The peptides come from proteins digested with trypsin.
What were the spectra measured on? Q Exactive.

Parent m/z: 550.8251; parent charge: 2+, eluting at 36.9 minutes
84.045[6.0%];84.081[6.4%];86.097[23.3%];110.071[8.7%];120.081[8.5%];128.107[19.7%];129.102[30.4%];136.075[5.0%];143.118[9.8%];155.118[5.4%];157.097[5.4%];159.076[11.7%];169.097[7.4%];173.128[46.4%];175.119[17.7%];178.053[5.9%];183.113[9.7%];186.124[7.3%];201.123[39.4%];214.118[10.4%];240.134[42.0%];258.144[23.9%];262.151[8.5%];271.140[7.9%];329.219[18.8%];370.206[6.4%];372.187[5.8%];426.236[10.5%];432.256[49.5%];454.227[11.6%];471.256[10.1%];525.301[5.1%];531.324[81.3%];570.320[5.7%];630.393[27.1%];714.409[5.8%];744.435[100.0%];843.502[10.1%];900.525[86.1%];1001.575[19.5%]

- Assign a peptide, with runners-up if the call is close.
  VTGVNVVGLSR
How sure: 99%

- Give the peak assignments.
  175.119 y1, 262.151 y2, 432.256 y4, 531.324 y5, 630.393 y6, 744.435 y7, 843.502 y8, 900.525 y9, 1001.575 y10, 201.123 b2, 258.144 b3, 471.256 b5, 570.320 b6, 183.113 b2-H2O, 240.134 b3-H2O, 454.227 b5-NH3, 173.128 a2, 129.102 internal-GV-CO, 157.097 internal-GV, 159.076 internal-TG, 186.124 internal-VN-CO, 214.118 internal-VN, 271.140 internal-GVN, 370.206 internal-GVNV, 372.187 internal-TGVN, 86.097 Imm-L/I